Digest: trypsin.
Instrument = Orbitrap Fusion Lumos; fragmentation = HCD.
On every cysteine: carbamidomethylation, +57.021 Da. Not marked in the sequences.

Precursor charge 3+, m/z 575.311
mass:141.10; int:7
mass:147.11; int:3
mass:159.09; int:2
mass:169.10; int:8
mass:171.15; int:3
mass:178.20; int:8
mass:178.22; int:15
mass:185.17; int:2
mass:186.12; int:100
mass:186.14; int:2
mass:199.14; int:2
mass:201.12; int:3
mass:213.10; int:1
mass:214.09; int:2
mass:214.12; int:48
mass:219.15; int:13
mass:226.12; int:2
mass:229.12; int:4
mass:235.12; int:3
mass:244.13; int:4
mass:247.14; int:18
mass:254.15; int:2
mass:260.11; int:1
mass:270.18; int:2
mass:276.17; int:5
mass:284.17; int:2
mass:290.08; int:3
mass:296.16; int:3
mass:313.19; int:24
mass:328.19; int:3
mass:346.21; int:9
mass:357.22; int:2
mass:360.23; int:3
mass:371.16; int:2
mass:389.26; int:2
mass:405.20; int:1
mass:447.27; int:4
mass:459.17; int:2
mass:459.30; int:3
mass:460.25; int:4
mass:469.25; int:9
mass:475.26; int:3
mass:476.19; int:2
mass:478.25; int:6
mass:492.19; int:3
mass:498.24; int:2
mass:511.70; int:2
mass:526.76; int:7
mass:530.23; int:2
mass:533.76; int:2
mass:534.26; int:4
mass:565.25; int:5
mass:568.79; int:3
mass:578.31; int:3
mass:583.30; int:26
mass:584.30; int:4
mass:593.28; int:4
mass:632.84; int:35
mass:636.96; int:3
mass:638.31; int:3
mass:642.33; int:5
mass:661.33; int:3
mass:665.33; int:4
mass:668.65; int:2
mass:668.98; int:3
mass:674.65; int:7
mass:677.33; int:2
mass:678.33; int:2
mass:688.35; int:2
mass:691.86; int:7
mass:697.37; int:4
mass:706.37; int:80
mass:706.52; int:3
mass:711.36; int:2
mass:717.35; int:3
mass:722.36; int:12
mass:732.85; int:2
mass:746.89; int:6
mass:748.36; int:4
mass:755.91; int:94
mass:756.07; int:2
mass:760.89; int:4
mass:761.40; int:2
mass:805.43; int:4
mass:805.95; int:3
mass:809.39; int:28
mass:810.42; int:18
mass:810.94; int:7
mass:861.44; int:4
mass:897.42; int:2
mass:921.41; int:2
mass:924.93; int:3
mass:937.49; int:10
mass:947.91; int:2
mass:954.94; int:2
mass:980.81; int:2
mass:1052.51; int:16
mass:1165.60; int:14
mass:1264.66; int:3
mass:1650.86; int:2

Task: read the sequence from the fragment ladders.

Precursor (3+) at m/z 575.311: neutral mass 1722.911 Da.

y series (read from the C-terminus; start 19.018, water plus a proton):
y1 147.11: +128.09 = K
y3 360.23: +213.12 = a gap that could be G + R, or N + V
y4 447.27: +87.04 = S
y5 578.31: +131.04 = M
y6 665.33: +87.02 = S
y7 722.36: +57.03 = G
y8 809.39: +87.03 = S
y9 937.49: +128.10 = K
y10 1052.51: +115.02 = D
y11 1165.60: +113.09 = L/I
y12 1264.66: +99.06 = V
Gap between the last y ion and the whole peptide (MH+): 459.26 = a stretch that the mass alone does not identify

The b ions, taken from the N-terminus, build up from a proton (1.007):
b2 214.12: +213.11 = a gap that could be G + R, or N + V
b3 313.19: +99.07 = V
b4 460.25: +147.06 = F

Together the steps give (213.11 Da)VFVLDKSGSMS(213.12 Da)K, with each open stretch written as its mass. Read L as L or I.

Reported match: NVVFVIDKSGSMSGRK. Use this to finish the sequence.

The gap of 213.11 is NV, calculated 213.111.
The gap of 213.12 is GR, calculated 213.123.
Whole peptide: calculated 1722.909 Da, measured 1722.911.

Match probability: 99%
Matched peaks:
y1 147.11
VV-CO internal 171.15
a2 186.12
VV internal 199.14
ID-CO internal 201.12
b2 214.12
VF-CO internal 219.15
ID internal 229.12
DK internal 244.13
VF internal 247.14
b3-NH3 296.16
b3 313.19
VID internal 328.19
VVF internal 346.21
IDK internal 357.22
y3 360.23
y8^2 405.20
y4 447.27
VFVI internal 459.30
b4 460.25
y9^2 469.25
FVID internal 475.26
y10^2 526.76
y5 578.31
y11^2 583.30
y12^2 632.84
y6 665.33
y13-H2O^2 697.37
y13^2 706.37
b14^2 711.36
y7 722.36
y14^2 755.91
y15^2 805.43
y8 809.39
y9 937.49
y10 1052.51
y11 1165.60
y12 1264.66